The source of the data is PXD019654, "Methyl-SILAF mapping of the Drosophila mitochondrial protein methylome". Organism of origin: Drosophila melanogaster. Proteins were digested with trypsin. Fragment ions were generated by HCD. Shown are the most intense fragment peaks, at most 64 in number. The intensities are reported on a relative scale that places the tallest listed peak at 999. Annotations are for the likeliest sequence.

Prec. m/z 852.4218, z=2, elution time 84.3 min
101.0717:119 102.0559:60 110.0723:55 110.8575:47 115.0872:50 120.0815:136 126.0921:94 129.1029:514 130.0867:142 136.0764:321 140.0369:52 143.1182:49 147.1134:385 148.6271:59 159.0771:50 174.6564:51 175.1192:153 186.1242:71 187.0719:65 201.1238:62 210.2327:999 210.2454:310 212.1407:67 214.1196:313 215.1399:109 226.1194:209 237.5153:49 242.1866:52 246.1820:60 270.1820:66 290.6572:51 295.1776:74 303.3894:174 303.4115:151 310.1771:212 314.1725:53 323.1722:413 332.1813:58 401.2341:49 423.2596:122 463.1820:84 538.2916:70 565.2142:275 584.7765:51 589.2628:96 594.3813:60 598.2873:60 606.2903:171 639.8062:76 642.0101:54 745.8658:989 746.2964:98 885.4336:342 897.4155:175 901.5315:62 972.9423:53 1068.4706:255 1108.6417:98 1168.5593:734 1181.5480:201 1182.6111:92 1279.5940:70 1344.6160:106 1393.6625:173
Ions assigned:
147.11	y1
310.18	y2
423.26	y3
538.29	y4
885.43	y7
1168.56	y10
584.78	y10²⁺
1393.66	y12
745.87	y13²⁺
214.12	b2
129.10	y1-H2O
130.09	y1-NH3
1279.59	y11-NH3
639.81	y11-H2O²⁺
186.12	a2
323.17	internal-PPQ
463.18	internal-PSYD
606.29	internal-PPQPGE
101.07	imm. Q
102.06	imm. E
136.08	imm. Y
Candidate peptides:
#1 VNPPQPGEPSYDLYK, probability 99%
Chemical formula: C78H114N18O25
Error: +5.2 ppm
Bond coverage: 8 of 14
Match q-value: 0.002
Protein match: alanine transaminase (Alat, Q9VYD9)
Protein positions: 441-455
Protein's organism: Drosophila melanogaster
Neutral mass: 1702.829 Da
Cleavage: one end was not made by the enzyme
Order taken from the database: V1-N2, P4-Q5, P6-E8, P9-Y11